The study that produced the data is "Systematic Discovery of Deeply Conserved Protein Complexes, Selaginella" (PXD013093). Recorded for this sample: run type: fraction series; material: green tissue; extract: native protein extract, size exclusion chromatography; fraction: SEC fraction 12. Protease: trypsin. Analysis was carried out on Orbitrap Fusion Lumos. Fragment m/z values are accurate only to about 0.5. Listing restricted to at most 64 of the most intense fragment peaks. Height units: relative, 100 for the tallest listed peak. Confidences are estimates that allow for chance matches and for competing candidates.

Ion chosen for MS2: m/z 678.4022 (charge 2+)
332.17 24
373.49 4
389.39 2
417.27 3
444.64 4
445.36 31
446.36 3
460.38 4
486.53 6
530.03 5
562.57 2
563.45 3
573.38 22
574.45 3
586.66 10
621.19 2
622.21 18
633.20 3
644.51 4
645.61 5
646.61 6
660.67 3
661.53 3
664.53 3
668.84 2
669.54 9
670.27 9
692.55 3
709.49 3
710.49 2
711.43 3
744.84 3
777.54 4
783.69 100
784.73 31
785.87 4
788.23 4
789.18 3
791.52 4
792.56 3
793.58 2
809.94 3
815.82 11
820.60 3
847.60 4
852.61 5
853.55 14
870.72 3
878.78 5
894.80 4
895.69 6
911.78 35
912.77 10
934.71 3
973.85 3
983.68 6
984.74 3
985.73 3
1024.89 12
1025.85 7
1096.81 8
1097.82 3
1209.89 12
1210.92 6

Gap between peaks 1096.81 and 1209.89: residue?
A difference of 113.08 is observed; it matches leucine or isoleucine (L/I), residue mass 113.08.

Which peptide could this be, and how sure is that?
[Acetyl]-AAM[Oxidation]LQPSIILLK
Est. probability: 0.99
Alternatives: nothing close

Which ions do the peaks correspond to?
mz,ion
332.17,b3
373.49,y3
417.27,a4
445.36,b4
446.36,b4 13C
486.53,y4
573.38,b5
574.45,b5 13C
586.66,y10++
622.21,y11++
669.54,p-H2O++
783.69,y7
784.73,y7 13C
852.61,b8-H2O
853.55,b8-NH3
870.72,b8
894.80,y8-NH3
911.78,y8
912.77,y8 13C
983.68,b9
984.74,b9 13C
1024.89,y9
1025.85,y9 13C
1096.81,b10
1097.82,b10 13C
1209.89,b11
1210.92,b11 13C

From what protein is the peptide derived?
T-complex protein 1 subunit eta (SELMODRAFT_168086, D8R5K9), residues 2 to 13.

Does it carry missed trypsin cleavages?
Zero missed sites.

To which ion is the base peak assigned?
m/z 783.69 = y7; the last 7 residues (PSIILLK), charge 1+.

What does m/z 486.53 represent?
Ion: y4. m/z: 486.53. Corresponds to the last 4 residues (ILLK), charge 1+.